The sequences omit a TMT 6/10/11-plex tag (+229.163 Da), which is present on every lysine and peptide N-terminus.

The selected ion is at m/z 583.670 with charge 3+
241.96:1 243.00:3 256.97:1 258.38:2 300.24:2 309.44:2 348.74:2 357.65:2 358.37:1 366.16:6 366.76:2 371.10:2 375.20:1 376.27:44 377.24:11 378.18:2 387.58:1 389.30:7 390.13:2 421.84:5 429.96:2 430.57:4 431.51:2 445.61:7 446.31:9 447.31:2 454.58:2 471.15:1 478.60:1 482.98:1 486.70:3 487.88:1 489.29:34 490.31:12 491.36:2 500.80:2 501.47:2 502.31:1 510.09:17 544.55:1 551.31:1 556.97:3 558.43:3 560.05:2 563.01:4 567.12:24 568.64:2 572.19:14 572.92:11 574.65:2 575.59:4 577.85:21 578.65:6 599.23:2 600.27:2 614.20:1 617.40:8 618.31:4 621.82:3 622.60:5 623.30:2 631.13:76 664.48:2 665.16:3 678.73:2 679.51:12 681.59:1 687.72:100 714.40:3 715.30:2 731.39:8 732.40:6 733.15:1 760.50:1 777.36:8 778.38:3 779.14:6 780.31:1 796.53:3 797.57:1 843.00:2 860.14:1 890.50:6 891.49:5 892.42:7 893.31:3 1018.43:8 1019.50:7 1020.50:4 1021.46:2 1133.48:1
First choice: TAVEM[Oxidation]LQNQLK, almost certain, 99%
Mods: oxidation on M5
Molecular formula: C70[13C]8H135N17[15N]2O23S
Matched intensity: 67%
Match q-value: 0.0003
Protein: Centromere protein F (CENPF, P49454)
Protein positions: 2256-2266
Organism: Homo sapiens
Order not fixed by the main ion series: T1-M5
Peak assignments: 366.16 is y4(2+), 376.27 is y1, 377.24 is y1+i, 389.30 is b5(2+), 486.70 is y6(2+), 489.29 is y2, 490.31 is y2+i, 500.80 is b7-H2O(2+), 510.09 is b7(2+), 567.12 is b8(2+), 577.85 is p-H2O(3+), 617.40 is y3, 618.31 is y3+i, 621.82 is b9-H2O(2+), 631.13 is b9(2+), 687.72 is b10(2+), 714.40 is y4-NH3, 715.30 is y4-NH3+i, 731.39 is y4, 777.36 is b5, 778.38 is b5+i, 890.50 is b6, 1018.43 is b7

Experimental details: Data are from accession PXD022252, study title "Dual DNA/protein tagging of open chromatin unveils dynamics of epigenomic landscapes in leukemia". Sample species: Homo sapiens. Experimental condition: material: nuclear lysate; extract: streptavidin enrichment of biotin-tagged chromatin proteins. Protease used: trypsin. These are CID spectra acquired on LTQ Orbitrap. Fragments were measured at unit resolution, so match them within 0.5 m/z.